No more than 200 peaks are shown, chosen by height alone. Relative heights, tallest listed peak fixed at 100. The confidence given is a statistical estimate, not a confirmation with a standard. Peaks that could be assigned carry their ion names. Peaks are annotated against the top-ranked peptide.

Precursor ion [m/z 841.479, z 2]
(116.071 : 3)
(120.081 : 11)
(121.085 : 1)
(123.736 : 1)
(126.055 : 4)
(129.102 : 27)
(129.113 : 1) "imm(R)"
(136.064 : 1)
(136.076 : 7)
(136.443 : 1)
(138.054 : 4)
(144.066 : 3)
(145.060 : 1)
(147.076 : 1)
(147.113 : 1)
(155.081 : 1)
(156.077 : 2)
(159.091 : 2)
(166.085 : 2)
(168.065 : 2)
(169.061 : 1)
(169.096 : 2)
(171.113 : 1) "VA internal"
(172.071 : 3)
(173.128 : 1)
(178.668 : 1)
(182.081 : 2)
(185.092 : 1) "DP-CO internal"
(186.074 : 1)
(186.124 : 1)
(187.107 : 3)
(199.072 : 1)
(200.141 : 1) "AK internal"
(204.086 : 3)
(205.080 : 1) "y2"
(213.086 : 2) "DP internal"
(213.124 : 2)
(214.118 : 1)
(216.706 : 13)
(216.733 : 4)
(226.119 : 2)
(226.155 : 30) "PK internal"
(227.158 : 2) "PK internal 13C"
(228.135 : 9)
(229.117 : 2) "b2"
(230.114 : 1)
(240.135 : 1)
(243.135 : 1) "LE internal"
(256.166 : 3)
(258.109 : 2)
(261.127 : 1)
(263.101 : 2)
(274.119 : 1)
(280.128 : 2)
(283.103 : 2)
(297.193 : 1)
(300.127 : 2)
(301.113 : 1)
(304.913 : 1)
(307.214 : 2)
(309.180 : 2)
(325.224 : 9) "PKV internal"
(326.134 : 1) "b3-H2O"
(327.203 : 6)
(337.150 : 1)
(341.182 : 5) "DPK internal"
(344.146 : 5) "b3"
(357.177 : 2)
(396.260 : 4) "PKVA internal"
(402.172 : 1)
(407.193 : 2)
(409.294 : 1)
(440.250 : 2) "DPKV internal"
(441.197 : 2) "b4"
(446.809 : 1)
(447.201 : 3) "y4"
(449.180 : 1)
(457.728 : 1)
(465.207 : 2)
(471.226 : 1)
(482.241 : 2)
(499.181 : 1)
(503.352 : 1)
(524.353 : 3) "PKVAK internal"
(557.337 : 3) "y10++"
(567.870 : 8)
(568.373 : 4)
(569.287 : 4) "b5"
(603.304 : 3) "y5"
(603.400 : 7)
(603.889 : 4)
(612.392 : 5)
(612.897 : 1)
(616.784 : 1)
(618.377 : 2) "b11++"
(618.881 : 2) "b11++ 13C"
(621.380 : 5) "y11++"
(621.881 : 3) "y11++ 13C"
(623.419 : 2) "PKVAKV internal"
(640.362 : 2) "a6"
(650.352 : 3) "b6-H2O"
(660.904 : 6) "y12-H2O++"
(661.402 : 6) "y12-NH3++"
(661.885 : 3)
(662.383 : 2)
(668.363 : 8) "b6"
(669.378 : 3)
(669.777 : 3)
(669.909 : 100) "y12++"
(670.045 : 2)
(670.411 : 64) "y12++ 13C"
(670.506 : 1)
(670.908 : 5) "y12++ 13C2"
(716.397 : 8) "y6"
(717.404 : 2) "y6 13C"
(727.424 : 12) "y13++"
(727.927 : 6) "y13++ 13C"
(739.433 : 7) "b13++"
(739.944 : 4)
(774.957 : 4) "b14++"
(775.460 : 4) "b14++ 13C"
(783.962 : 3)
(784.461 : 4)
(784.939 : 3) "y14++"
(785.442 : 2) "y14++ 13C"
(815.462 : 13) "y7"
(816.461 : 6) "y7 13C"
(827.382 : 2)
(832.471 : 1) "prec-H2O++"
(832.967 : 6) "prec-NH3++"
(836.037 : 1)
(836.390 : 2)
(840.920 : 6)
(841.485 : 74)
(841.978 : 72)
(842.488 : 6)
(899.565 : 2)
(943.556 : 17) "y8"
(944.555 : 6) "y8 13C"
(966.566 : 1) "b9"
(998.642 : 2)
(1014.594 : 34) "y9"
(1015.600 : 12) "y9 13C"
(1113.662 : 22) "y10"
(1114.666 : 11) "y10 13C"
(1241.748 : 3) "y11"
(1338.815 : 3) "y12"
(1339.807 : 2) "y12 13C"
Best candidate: LDDPKVAKVLRLEAD (99%)
Mods: none | Chemical formula: C74H128N20O24 | Intensity explained: 55% | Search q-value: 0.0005 | Protein: Uncharacterized protein (HERILL_LOCUS6160, A0A7R8UMF6) | Protein positions: 19-33 | Protein's organism: Hermetia illucens | Residues whose order the peaks leave open: L12-E13

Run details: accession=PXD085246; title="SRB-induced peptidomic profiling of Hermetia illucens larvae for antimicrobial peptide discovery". The sample was sourced from Hermetia illucens. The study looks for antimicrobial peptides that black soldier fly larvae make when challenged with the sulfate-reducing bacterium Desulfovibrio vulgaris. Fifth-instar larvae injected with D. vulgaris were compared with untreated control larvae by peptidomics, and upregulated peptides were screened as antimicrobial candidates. Sample details: material: whole larvae; time: fifth-instar larvae, 24 h after challenge; treatment: untreated control; extract: 8 M urea lysate, ultrafiltration filtrate (peptides). Protease digestion: not performed. The fragmentation method was HCD, and the measurements were made on Q Exactive HF-X.